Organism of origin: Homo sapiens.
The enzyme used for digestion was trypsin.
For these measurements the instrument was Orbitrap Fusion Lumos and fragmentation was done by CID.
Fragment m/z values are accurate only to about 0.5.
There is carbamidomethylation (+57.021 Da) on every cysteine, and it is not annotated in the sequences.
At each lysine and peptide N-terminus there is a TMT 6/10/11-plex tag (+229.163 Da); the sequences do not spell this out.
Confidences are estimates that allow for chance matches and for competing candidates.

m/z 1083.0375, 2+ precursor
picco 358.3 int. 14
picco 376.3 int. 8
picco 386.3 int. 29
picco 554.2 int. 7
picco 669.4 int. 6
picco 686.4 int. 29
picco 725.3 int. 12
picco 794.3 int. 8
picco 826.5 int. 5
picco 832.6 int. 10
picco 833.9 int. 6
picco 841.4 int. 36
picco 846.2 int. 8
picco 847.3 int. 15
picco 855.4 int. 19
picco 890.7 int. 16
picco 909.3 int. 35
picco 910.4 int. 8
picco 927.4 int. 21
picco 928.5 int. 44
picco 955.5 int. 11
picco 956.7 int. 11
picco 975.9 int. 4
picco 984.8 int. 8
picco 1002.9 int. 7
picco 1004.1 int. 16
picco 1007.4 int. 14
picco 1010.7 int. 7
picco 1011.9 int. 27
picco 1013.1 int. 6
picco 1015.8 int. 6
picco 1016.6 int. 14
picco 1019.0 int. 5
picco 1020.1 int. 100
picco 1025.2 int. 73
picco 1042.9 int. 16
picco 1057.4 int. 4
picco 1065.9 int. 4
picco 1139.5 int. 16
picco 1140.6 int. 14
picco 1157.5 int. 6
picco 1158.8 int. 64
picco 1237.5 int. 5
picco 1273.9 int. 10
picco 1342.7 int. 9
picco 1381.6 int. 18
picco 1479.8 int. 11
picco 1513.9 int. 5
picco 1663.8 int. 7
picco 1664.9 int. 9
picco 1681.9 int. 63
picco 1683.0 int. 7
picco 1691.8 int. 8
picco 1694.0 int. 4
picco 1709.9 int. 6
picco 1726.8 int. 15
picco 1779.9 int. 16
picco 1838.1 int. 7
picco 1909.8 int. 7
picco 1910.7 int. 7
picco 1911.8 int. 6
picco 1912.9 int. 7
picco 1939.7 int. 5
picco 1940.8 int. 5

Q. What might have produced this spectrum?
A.
1) GVPAGNS[+79.9663]DTEGGQPGRK - high

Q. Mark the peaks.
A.
| m/z | ion |
|---|---|
| 376.3 | y1 |
| 686.4 | y4 |
| 928.5 | y7 |
| 1057.4 | y8 |
| 1158.8 | y9 |
| 1273.9 | y10 |
| 1779.9 | y15 |
| 890.7 | y15++ |
| 386.3 | b2 |
| 554.2 | b4 |
| 725.3 | b6 |
| 1007.4 | b8 |
| 1237.5 | b10 |
| 1479.8 | b13 |
| 669.4 | y4-NH3 |
| 1342.7 | y11-H3PO4 |
| 1513.9 | y13-H3PO4 |
| 1681.9 | y15-H3PO4 |
| 841.4 | y15-H3PO4++ |
| 794.3 | b7-H3PO4 |
| 909.3 | b8-H3PO4 |
| 1010.7 | b9-H3PO4 |
| 1139.5 | b10-H3PO4 |
| 1381.6 | b13-H3PO4 |
| 1691.8 | b16-H3PO4 |
| 358.3 | a2 or y1-H2O |
| 910.4 | b8-H3PO4 iso1 |
| 1140.6 | b10-H3PO4 iso1 |
| 1683.0 | y15-H3PO4 iso1 |

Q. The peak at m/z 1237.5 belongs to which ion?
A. m/z 1237.5 is labelled b10, which refers to the first 10 residues (GVPAGNSDTE), charge 1+.

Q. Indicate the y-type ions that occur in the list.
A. y1, y4, y7, y8, y9, y10 and y15.

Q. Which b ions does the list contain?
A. b2, b4, b6, b8, b10 and b13.

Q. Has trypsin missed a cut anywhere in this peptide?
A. Yes; the enzyme missed 1, after R16.